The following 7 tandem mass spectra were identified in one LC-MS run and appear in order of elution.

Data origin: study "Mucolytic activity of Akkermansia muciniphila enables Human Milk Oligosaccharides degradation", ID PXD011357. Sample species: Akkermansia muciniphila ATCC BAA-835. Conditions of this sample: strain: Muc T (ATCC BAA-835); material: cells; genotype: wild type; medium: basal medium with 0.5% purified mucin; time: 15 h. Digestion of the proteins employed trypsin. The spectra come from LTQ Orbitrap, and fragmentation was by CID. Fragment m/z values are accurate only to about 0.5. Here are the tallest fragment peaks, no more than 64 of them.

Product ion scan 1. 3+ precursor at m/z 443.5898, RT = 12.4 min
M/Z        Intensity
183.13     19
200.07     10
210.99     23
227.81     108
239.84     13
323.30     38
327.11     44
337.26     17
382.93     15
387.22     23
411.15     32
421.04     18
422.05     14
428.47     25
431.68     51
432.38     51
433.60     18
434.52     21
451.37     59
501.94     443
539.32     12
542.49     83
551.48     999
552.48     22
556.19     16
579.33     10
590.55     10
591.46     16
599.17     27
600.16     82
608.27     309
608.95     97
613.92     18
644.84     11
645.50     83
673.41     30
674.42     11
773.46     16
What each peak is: 210.99 b2-NH3 | 323.30 y7^2+ | 327.11 b3 | 411.15 b4-NH3 | 428.47 b4 | 451.37 y9^2+ | 501.94 y10^2+ | 542.49 y11-H2O^2+ | 551.48 y11^2+ | 600.16 y12-NH3^2+ | 608.27 y12^2+ | 645.50 y7
Rank 1: INVTQKPSGVSAK [99%]
Monoisotopic mass: 1327.7460 Da | Share of listed intensity explained: 77% | Bond coverage: 5 of 12 | Neutral mass: 1327.748 Da

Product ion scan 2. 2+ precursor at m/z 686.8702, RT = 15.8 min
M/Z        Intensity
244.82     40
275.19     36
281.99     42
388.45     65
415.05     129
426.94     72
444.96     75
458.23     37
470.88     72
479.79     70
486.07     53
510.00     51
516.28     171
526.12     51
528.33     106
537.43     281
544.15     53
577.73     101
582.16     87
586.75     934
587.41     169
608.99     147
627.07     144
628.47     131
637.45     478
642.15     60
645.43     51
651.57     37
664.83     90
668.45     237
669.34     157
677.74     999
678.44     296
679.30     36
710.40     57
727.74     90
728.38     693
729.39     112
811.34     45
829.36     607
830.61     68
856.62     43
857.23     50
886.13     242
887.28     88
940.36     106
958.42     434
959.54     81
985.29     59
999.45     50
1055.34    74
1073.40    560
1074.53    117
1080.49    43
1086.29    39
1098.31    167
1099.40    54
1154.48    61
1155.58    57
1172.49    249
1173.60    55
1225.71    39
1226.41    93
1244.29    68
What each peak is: 275.19 y3 | 281.99 b3-H2O | 415.05 b4 | 479.79 y9^2+ | 516.28 y5 | 526.12 b5-H2O | 528.33 y10-H2O^2+ | 537.43 y10^2+ | 544.15 b5 | 577.73 y11-H2O^2+ | 586.75 y11^2+ | 637.45 y12^2+ | 677.74 precursor-H2O^2+ | 710.40 y7-H2O | 728.38 y7 | 729.39 y7 iso1 | 811.34 y8-H2O | 829.36 y8 | 857.23 b8 | 940.36 y9-H2O | 958.42 y9 | 959.54 y9 iso1 | 985.29 b9 | 1055.34 y10-H2O | 1073.40 y10 | 1074.53 y10 iso1 | 1080.49 b10-H2O | 1154.48 y11-H2O | 1172.49 y11 | 1173.60 y11 iso1 | 1226.41 b12
Rank 1: VTVDETPDKIGAK [99%]
Monoisotopic mass: 1371.7246 Da | Share of listed intensity explained: 69% | Bond coverage: 10 of 12 | Neutral mass: 1371.726 Da

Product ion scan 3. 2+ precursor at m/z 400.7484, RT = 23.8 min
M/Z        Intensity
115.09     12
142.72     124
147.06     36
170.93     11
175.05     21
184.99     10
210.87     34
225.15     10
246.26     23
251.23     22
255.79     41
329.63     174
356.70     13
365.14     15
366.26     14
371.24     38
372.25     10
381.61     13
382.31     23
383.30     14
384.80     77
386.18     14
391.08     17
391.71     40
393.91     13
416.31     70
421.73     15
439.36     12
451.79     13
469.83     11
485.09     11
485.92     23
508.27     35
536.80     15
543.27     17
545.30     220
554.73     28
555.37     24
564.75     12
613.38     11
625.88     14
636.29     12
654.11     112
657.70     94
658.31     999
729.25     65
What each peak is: 142.72 b2 | 147.06 y1 | 246.26 y2 | 329.63 y6^2+ | 391.71 precursor-H2O^2+ | 416.31 y4 | 545.30 y5 | 555.37 b6 | 654.11 b7 | 658.31 y6 | 729.25 y7
Rank 1: AALEGLVK [99%]
Monoisotopic mass: 799.4804 Da | Share of listed intensity explained: 72% | Bond coverage: 6 of 7 | Neutral mass: 799.482 Da

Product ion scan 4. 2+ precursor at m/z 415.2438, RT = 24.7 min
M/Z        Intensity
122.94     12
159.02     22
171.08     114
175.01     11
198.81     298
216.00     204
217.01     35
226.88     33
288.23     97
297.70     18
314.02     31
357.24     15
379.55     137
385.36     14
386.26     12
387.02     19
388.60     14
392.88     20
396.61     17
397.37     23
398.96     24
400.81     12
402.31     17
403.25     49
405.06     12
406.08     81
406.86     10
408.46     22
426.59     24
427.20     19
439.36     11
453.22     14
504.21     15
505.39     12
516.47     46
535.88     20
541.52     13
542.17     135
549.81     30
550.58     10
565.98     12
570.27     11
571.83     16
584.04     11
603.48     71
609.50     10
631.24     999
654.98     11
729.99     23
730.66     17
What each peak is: 171.08 a2 | 198.81 b2 | 288.23 y2 | 314.02 b3 | 403.25 y3 | 406.08 precursor-H2O^2+ | 542.17 b5 | 631.24 y5
Rank 1: VVDIDLR [99%]
Monoisotopic mass: 828.4705 Da | Share of listed intensity explained: 62% | Bond coverage: 4 of 6 | Neutral mass: 828.473 Da

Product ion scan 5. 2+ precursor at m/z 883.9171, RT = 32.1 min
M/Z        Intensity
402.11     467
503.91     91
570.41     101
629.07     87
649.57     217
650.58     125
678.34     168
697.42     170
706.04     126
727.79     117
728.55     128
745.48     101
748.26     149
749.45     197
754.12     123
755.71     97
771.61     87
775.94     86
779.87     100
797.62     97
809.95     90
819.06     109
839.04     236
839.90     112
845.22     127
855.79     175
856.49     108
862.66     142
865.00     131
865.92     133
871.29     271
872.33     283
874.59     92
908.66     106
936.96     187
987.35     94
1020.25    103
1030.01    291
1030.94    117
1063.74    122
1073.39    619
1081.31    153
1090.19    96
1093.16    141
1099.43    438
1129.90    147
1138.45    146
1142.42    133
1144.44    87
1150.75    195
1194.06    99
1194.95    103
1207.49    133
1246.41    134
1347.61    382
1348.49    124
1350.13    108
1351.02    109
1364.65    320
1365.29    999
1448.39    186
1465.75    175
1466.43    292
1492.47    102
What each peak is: 402.11 y4 | 503.91 b4-NH3 | 629.07 y7 | 1099.43 y12 | 1138.45 b10 | 1246.41 y13 | 1347.61 b13-H2O | 1348.49 b13-H2O iso1 | 1365.29 b13 | 1448.39 b14-H2O | 1466.43 b14 | 1492.47 y15
Rank 1: NC(cam)MDFGTNVVAGVTPGK [90%]
Monoisotopic mass: 1765.8127 Da | Share of listed intensity explained: 31% | Bond coverage: 6 of 16 | Neutral mass: 1765.820 Da

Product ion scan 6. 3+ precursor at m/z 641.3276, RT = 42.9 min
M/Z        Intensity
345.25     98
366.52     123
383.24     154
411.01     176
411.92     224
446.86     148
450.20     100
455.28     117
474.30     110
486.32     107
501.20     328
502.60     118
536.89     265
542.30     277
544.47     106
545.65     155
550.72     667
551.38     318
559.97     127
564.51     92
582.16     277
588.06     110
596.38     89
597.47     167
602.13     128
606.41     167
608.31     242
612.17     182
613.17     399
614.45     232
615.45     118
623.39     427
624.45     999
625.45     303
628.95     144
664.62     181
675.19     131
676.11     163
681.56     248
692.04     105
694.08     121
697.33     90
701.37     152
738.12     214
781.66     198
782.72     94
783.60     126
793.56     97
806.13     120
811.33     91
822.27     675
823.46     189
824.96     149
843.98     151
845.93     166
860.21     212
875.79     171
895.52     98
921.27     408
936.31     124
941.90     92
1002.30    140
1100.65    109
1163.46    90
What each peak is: 411.92 y7^2+ | 501.20 b9^2+ | 550.72 b10^2+ | 624.45 b11^2+ | 675.19 y6 | 822.27 y7 | 823.46 y7 iso1 | 860.21 b15^2+ | 921.27 y8 | 1100.65 b10
Rank 1: TERPGFVDVVFDINEGK [90%]
Monoisotopic mass: 1920.9581 Da | Share of listed intensity explained: 31% | Bond coverage: 4 of 16 | Neutral mass: 1920.961 Da

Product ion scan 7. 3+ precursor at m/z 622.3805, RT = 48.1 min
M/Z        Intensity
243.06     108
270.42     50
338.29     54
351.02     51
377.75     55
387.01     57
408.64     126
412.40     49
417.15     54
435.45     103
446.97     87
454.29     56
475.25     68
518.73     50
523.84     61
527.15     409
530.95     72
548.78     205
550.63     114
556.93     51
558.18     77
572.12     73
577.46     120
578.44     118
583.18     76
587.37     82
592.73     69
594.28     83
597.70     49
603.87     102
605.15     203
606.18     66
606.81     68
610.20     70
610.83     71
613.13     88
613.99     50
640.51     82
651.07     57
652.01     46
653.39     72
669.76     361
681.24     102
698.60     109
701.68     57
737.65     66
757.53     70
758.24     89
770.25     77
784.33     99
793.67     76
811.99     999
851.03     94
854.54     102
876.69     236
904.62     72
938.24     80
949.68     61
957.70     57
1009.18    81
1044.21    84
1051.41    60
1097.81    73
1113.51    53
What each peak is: 243.06 b2 | 475.25 b9^2+ | 527.15 y5 | 548.78 b10^2+ | 613.13 b11^2+ | 640.51 y6 | 669.76 b12^2+ | 811.99 y15^2+ | 851.03 b16-H2O^2+ | 876.69 y16^2+
Rank 1: LEIIRVPGAFEIPVAIK [99%]
Monoisotopic mass: 1864.1186 Da | Share of listed intensity explained: 39% | Bond coverage: 6 of 16 | Neutral mass: 1864.120 Da